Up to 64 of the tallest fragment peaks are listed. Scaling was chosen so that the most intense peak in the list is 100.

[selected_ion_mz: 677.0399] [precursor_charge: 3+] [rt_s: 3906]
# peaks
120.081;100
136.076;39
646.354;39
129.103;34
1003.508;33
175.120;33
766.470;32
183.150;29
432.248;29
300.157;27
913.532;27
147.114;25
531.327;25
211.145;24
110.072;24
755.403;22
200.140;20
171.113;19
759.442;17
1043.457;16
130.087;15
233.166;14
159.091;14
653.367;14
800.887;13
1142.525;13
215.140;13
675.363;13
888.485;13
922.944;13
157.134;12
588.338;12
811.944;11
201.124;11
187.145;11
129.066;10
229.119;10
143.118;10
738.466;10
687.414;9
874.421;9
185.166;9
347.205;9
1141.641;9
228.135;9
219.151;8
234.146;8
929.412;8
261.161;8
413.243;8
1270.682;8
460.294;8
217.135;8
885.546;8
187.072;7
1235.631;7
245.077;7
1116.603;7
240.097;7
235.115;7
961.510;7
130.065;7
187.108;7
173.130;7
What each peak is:
- y1 +R, 175.12
- y3 +AT, 347.21
- y4 +L, 460.29
- y5 +A, 531.33
- y6 +D, 646.35
- y7 +I, 759.44
- y8 +E, 888.49
- y9 +D, 1003.51
- y10 +I, 1116.60
- b6, 653.37
- b7 +I, 766.47
- b8 +F, 913.53
- b10 +ID, 1141.64
- b11 +E, 1270.68
- a7, 738.47
- IDA internal, 300.16
- IDAL internal, 413.24
- imm(F), 120.08
Peptide call: VNRPSVIFIDEIDALATR (confident)
Modifications: none
Molecular formula: C90H149N25O28
Calculated monoisotopic mass: 2028.1004 Da
Error: -1.2 ppm
Share of listed intensity explained: 40%
Bonds covered: 11 of 17
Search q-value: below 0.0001
Observed mass: 2028.098 Da
Order not shown by the fragments: V1-V6, A16-T17

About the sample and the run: Proteins were proteolysed with trypsin. Fragmentation mode: HCD.